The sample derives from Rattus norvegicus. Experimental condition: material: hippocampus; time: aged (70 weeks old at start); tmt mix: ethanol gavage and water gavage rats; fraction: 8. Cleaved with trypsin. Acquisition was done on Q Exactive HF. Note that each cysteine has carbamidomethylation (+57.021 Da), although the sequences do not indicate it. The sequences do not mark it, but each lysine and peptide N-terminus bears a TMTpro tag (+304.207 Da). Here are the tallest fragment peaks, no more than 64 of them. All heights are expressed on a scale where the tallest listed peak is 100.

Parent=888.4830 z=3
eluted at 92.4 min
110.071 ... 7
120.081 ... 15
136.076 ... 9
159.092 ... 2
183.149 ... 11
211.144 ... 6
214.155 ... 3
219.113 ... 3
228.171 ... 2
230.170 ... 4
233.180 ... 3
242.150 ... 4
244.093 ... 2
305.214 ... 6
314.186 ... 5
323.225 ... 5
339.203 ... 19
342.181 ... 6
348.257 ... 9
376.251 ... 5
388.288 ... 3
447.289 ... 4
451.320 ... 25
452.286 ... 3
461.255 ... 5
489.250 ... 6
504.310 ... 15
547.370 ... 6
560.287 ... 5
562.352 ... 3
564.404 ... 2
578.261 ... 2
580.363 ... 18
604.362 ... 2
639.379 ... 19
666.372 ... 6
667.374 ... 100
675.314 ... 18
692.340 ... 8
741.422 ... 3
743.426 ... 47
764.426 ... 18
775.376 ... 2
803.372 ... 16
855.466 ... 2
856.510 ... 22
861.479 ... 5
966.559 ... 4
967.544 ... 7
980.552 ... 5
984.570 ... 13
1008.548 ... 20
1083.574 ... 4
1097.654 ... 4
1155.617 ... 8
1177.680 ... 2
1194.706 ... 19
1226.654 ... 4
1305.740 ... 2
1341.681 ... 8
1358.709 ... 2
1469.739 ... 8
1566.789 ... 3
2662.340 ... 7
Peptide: AAGYPPFFADQPIQIYEK
Estimated confidence: 99%
Close rivals: n/a
Modifications: only the fixed ones; Calculated monoisotopic mass: 2662.4292 Da; Precursor mass error: -0.8 ppm; Intensity explained: 84%; Backbone bonds with an ion: 17 of 17; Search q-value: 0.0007
Peak assignments:
ion	m/z
F immonium	120.081
Y immonium	136.076
internal-PI-CO	183.149
internal-PI	211.144
internal-IQ-CO	214.155
internal-FA	219.113
internal-IQ	242.150
internal-DQ	244.093
tag ion	305.214
internal-QPI	339.203
internal-PPF	342.181
a1	348.257
b1	376.251
b2	447.289
y1	451.320
internal-PIQI	452.286
internal-PPFF	489.250
b3	504.310
internal-PPFFA	560.287
y2-H2O	562.352
internal-PFFAD	578.261
y2	580.363
a4	639.379
b4	667.374
internal-PPFFAD	675.314
y3	743.426
b5	764.426
y4	856.510
b6	861.479
y5-H2O	966.559
y5-NH3	967.544
a7	980.552
y5	984.570
b7	1008.548
y6	1097.654
b8	1155.617
y7-NH3	1177.680
y7	1194.706
b9	1226.654
y8-NH3	1305.740
b10	1341.681
b11	1469.739
b12	1566.789